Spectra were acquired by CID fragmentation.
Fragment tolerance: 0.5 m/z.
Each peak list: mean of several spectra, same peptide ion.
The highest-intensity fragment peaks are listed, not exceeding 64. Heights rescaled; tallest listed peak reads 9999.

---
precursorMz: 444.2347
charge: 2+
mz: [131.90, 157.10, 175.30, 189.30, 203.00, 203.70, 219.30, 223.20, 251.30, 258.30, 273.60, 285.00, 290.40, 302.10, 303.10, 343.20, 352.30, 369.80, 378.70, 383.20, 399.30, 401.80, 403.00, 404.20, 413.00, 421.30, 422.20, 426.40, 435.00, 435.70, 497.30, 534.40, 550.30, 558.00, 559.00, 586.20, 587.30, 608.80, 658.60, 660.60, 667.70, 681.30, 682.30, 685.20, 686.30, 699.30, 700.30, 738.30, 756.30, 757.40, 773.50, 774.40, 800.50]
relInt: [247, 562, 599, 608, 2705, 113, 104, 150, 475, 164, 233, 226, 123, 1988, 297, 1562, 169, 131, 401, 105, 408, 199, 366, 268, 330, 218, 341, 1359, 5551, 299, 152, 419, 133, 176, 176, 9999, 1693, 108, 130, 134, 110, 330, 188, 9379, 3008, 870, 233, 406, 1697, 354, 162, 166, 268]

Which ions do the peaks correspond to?
131.90: y1, 203.00: b2, 302.10: b3 or y3, 343.20: y6^2, 435.00: parent-H2O^2, 586.20: y5 or b5, 681.30: b6-H2O, 682.30: b6-H2O iso1, 685.20: y6, 686.30: y6 iso1, 699.30: b6, 700.30: b6 iso1, 738.30: b7-H2O, 756.30: b7, 757.40: b7 iso1, 800.50: y7

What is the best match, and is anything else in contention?
SDVFHLGL 99%

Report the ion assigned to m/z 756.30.
The peak at m/z 756.30 comes from b7, that is, the first 7 residues (SDVFHLG), charge 1+.

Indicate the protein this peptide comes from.
Uridine phosphorylase (udp, P12758), residues 4 to 11.

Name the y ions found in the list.
y1, y6 and y7.

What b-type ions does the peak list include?
b2, b6 and b7.